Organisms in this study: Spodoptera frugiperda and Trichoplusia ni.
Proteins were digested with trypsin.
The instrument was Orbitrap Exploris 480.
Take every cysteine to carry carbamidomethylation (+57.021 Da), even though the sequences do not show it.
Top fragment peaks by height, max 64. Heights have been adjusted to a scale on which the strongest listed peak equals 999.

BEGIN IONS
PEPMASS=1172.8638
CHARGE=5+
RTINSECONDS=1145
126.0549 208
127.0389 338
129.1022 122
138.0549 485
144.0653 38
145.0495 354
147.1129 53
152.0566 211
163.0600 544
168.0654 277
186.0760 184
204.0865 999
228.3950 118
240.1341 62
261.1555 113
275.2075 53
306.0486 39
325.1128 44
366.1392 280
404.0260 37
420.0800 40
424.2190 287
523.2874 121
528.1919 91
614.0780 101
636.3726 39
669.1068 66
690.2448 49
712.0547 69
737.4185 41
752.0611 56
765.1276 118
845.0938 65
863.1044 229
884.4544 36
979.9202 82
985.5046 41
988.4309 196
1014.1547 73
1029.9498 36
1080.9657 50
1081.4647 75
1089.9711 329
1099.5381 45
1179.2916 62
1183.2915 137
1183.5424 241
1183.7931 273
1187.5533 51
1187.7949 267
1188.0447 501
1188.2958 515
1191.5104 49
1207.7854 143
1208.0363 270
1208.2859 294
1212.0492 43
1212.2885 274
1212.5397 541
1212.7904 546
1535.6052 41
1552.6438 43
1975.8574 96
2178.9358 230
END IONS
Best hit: TNDDSETNNTM(ox)TLVYNK, glycosylated (about 3883 Da of glycan, composition uncertain), taking the precursor as the M+1 isotope peak
Conf.: 0.90
Lower-ranked matches: none
Measured neutral mass: 5859.283 Da
Annotation:
129.1022	y1-H2O
138.0549	ox HexNAc fragment
144.0653	ox HexNAc fragment
147.1129	y1
168.0654	ox HexNAc-2H2O
186.0760	ox HexNAc-H2O
204.0865	ox HexNAc
261.1555	y2
366.1392	ox HexHexNAc
424.2190	y3
523.2874	y4
528.1919	ox Hex2HexNAc
636.3726	y5
737.4185	y6
884.4544	y7
985.5046	y8
988.4309	Y0++
1089.9711	Y1++
1099.5381	y9
1191.5104	Y2++
1535.6052	b14-NH3
1552.6438	b14
1975.8574	Y0
2178.9358	Y1